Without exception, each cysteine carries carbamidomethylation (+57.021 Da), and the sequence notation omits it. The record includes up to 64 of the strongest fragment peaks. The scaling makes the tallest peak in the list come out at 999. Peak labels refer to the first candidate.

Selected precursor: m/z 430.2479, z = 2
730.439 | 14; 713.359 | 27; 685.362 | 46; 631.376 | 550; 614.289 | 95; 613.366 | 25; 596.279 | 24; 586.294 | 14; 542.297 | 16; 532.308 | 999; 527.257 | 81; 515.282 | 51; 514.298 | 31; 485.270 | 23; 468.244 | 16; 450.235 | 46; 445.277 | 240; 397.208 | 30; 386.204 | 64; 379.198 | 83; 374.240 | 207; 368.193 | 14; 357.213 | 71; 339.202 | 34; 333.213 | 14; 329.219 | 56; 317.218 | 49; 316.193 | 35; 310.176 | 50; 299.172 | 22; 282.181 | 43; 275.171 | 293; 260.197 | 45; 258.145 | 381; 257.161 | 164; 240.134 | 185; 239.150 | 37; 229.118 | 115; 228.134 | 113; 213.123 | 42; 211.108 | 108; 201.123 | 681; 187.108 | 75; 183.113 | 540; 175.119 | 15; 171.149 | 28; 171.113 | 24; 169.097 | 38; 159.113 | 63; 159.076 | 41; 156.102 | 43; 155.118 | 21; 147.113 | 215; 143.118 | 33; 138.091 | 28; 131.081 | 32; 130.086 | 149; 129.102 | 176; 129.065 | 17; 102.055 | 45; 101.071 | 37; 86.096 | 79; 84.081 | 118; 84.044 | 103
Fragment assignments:
* 84.044 = Imm-E-18
* 84.081 = Imm-K-17
* 101.071 = Imm-Q
* 102.055 = a1
* 129.102 = y1-18
* 130.086 = y1-17
* 131.081 = int SA-28
* 143.118 = int AV-28
* 147.113 = y1
* 159.076 = int SA
* 159.113 = int VS-28
* 169.097 = int VS-18
* 171.113 = int AV
* 187.108 = int VS
* 201.123 = a2
* 211.108 = b2-18
* 228.134 = int VQ
* 229.118 = b2
* 257.161 = y2-18
* 258.145 = y2-17
* 275.171 = y2
* 299.172 = int AVQ
* 310.176 = b3-18
* 316.193 = y6^2
* 357.213 = y3-17
* 374.240 = y3
* 386.204 = int SAVQ
* 397.208 = b4-18
* 445.277 = y4
* 468.244 = b5-18
* 514.298 = y5-18
* 515.282 = y5-17
* 532.308 = y5
* 613.366 = y6-18
* 631.376 = y6
* 730.439 = y7
First choice: EVVSAVQK, 99%
Modified residues: none
Calculated monoisotopic mass: 858.4811 Da
Bonds covered: 7 of 7
Taxon: Pisum sativum
Stretches of unproven order: none

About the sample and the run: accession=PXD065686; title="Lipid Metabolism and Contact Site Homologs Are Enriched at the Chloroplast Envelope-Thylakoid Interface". The sample was obtained from Lathyrus oleraceus. Experimental condition: material: chloroplast membrane fraction; extract: sucrose gradient membrane fraction, in-gel tryptic digest. Enzyme: trypsin. Note that the instrument was Orbitrap Eclipse.